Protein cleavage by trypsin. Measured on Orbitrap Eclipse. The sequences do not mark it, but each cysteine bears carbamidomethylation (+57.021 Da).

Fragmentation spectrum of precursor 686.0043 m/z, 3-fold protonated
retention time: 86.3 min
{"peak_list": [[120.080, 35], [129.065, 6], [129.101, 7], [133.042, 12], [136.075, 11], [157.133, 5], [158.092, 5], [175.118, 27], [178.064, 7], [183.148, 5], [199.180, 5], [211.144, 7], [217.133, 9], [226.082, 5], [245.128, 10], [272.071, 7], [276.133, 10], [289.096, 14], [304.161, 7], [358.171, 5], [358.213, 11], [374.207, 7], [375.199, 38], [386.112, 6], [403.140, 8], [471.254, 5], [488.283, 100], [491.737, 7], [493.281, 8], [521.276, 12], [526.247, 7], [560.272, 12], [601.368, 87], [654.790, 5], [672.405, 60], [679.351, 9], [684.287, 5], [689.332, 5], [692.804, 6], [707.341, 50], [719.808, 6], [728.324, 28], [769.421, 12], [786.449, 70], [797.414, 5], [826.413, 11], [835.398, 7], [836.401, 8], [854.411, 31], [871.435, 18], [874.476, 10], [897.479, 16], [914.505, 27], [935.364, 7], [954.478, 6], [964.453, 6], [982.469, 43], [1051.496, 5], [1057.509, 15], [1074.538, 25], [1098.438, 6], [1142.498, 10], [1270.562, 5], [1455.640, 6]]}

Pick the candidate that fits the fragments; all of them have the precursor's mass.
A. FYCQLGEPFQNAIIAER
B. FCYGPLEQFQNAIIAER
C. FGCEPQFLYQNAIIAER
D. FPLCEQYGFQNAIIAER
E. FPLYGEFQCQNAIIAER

E. Per candidate, the matched b and y ions number 11 for A, 11 for B, 11 for C, 13 for D and 18 for E.

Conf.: 95%
Matched peaks: imm(F) = 120.080; imm(C(cam)) = 133.042; imm(Y) = 136.075; y1-NH3 = 158.092; y1 = 175.118; internal-PL-CO = 183.148; internal-PL = 211.144; a2 = 217.133; b2 = 245.128; internal-FQ = 276.133; internal-QC = 289.096; y2 = 304.161; y3-NH3 = 358.171; b3 = 358.213; internal-PLY = 374.207; y3 = 375.199; internal-CQN = 403.140; y4-NH3 = 471.254; y4 = 488.283; a4 = 493.281; b4 = 521.276; internal-PLYGE = 560.272; y5 = 601.368; y6 = 672.405; a6 = 679.351; b6-H2O = 689.332; b6 = 707.341; y7-NH3 = 769.421; y7 = 786.449; a7 = 826.413; b7-H2O = 836.401; b7 = 854.411; y8-NH3 = 897.479; y8 = 914.505; a8 = 954.478; b8-H2O = 964.453; b8 = 982.469; y9-NH3 = 1057.509; y9 = 1074.538; b9 = 1142.498; b10 = 1270.562; b12 = 1455.640